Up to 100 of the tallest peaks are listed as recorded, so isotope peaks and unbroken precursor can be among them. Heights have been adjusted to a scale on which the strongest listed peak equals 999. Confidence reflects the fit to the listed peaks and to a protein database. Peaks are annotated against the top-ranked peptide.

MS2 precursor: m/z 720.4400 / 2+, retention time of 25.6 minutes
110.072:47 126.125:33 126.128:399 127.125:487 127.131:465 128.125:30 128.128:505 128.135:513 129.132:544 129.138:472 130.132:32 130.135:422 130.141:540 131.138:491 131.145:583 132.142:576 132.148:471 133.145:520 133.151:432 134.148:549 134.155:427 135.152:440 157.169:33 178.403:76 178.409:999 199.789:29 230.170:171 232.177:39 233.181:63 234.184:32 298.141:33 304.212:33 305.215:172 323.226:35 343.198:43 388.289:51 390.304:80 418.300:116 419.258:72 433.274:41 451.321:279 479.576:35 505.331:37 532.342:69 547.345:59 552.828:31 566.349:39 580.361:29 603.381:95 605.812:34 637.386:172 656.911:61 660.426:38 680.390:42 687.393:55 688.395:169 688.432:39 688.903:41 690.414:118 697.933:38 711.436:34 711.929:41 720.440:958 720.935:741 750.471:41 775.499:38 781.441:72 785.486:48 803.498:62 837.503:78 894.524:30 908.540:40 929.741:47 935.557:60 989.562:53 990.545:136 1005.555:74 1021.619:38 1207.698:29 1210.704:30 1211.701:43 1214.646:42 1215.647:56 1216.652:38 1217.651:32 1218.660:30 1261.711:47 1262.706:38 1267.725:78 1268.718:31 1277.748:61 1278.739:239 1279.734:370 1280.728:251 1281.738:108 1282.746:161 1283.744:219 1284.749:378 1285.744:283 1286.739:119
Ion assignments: 451.321: y1 +K(tmtpro), 580.361: y2 +E, 637.386: y3 +G, 750.471: y4 +I, 837.503: y5 +S, 908.540: y6 +A, 1021.619: y7 +L, 419.258: b1 +(tmtpro)-N, 532.342: b2 +L, 603.381: b3 +A, 690.414: b4 +S, 803.498: b5 +I, 989.562: b7 +GE, 785.486: b5-H2O, 775.499: a5, 711.436: prec-H2O^2, 711.929: prec-NH3^2, 720.440: prec^2, 305.215: cleaved tag, 126.125: tag reporter, 126.128: tag reporter, 127.125: tag reporter, 127.131: tag reporter, 128.125: tag reporter, 128.128: tag reporter, 128.135: tag reporter, 129.132: tag reporter, 129.138: tag reporter, 130.132: tag reporter, 130.135: tag reporter, 130.141: tag reporter, 131.138: tag reporter, 131.145: tag reporter, 132.142: tag reporter, 132.148: tag reporter, 133.145: tag reporter, 133.151: tag reporter, 134.148: tag reporter, 134.155: tag reporter, 135.152: tag reporter
Candidates:
  (tmtpro)-NLASIGEK(tmtpro)	99%
Theoretical neutral mass: 1438.8641 Da
Bonds covered: 7 of 7
Measured neutral mass: 1438.865 Da

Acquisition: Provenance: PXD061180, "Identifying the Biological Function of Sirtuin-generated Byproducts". Organism of origin: Homo sapiens. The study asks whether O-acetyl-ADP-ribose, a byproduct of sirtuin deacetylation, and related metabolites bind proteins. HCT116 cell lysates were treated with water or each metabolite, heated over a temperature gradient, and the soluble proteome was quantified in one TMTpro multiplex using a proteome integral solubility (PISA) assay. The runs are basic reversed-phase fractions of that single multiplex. The sample: strain: HCT116; material: cell lysate; extract: soluble fraction after 48-58 °C heat gradient; multiplexed treatments: water control, O-acetyl-ADP-ribose, ADP-ribose, nicotinamide, NAD, AMP (1 mM each). The proteins had been digested by trypsin. Acquisition details: instrument Orbitrap Fusion Lumos, fragmentation HCD.